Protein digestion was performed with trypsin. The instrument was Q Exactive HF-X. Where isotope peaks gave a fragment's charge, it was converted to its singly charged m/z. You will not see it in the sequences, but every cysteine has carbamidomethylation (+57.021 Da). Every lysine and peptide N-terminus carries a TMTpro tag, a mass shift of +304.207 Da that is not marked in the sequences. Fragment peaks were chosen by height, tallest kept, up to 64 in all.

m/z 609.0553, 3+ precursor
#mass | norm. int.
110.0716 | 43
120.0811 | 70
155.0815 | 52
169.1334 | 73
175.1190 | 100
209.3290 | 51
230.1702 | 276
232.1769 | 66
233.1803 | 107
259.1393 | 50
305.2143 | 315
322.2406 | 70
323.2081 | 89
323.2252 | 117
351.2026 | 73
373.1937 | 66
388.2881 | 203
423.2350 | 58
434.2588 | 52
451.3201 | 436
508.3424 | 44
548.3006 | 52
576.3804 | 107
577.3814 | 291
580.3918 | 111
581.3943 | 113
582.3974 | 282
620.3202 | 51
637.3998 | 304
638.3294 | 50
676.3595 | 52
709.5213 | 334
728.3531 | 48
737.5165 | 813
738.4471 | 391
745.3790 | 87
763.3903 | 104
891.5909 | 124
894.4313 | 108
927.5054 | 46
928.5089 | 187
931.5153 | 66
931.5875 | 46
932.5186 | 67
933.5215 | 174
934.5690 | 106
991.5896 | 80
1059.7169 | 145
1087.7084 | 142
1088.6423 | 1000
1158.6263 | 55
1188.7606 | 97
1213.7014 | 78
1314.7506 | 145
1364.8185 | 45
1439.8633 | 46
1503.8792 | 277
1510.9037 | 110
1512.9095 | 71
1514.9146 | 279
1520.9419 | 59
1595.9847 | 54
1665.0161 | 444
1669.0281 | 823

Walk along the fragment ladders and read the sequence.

The precursor ion (m/z 609.0553, charge 3+) has a neutral mass of 1824.144 Da.

y ladder from the C-terminus, baseline water + proton = 19.018:
y1 451.3201: +432.3023 = K(+304.21)
y2 637.3998: +186.0797 = W
y3 738.4471: +101.0473 = T
y5 934.5690: +196.1219 = a gap that fits P + V (order open)
y6 991.5896: +57.0206 = G
y7 1088.6423: +97.0527 = P
MH+ minus the last y ion: 736.51 = K(+304.21) with the terminal +304.21

b series, N-terminal residue first, counted from a proton (1.007):
b1 737.5165: +736.5092 = K(+304.21) with the terminal +304.21
b3 891.5909: +154.0744 = a gap that fits G + P (order open)
b5 1087.7084: +196.1175 = a gap that fits P + V (order open)
b6 1188.7606: +101.0522 = T
Remainder from the last b ion to MH+ minus water: 618.38 = a gap that fits K(+304.21) + W (order open)

Sequence with mass gaps: KPG[196.1175]TWK.

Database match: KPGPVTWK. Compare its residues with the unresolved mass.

The gap of 196.1175 is PV, calculated 196.121.
Its calculated mass is 1824.144 Da, and the precursor gives 1824.144.

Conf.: 99%
Peak identities: 305.2143 = cleaved tag, 351.2026 = int(PGPV), 451.3201 = y(1), 637.3998 = y(2), 638.3294 = int(PGPVTW), 709.5213 = a(1), 737.5165 = b(1), 738.4471 = y(3), 891.5909 = b(3), 934.5690 = y(5), 991.5896 = y(6), 1059.7169 = a(5), 1087.7084 = b(5), 1088.6423 = y(7), 1188.7606 = b(6)